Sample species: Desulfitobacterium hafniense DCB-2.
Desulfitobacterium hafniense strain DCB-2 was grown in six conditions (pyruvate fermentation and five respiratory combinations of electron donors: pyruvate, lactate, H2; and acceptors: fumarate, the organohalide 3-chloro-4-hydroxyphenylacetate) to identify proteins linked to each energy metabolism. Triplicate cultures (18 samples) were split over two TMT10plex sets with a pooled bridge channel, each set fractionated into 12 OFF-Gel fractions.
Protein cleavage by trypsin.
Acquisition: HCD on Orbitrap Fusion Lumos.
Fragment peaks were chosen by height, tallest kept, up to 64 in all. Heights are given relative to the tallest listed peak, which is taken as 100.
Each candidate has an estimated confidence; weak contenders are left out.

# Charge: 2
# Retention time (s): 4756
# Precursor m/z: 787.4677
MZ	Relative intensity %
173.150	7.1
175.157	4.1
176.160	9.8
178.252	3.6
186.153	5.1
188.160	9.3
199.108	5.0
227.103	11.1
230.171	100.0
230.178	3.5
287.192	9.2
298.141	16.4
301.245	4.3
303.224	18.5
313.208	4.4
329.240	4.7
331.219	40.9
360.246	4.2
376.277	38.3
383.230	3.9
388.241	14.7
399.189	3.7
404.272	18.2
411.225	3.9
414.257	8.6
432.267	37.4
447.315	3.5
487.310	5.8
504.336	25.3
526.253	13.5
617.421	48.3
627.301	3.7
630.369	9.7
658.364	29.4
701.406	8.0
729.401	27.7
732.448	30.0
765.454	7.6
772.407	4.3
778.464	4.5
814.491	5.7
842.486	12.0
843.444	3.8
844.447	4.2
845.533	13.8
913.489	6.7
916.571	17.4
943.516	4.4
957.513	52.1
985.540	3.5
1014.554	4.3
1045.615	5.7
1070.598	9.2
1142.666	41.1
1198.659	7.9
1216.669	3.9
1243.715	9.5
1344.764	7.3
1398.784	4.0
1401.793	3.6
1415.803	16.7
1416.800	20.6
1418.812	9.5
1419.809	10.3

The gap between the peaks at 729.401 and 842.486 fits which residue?
They sit 113.085 apart, and that matches leucine or isoleucine (L/I) (residue mass 113.084).

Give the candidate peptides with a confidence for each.
(+229.16)-TTPEAIDLQK(+229.16)
Conf.: 0.99
Not ruled out: none

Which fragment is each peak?
y(1)+ 376.28, y(2)+ 504.34, y(3)+ 617.42, y(4)+ 732.45, y(5)+ 845.53, y(6)+ 916.57, y(7)+ 1045.62, y(8)+ 1142.67, y(9)+ 1243.72, b(1)+ 331.22, b(2)+ 432.27, b(4)+ 658.36, b(5)+ 729.40, b(6)+ 842.49, b(7)+ 957.51, b(8)+ 1070.60, b(9)+ 1198.66, y(2)-NH3+ 487.31, b(2)-H2O+ 414.26, a(1)+ 303.22, a(2)+ 404.27, a(4)+ 630.37, a(5)+ 701.41, a(6)+ 814.49, precursor-H2O++ 778.46, internal TP 199.11, internal PE 227.10, internal PEA 298.14, internal TPEA 399.19, internal PEAI 411.23, internal PEAID 526.25, intact tag 230.17

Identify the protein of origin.
UDP-N-acetylmuramoyl-L-alanyl-D-glutamate--2,6-diaminopimelate ligase (murE, B8FT61), residues 157 to 166.

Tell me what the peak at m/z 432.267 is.
m/z 432.267 is assigned as b(2)+, that is, the first 2 residues (TT), charge 1+.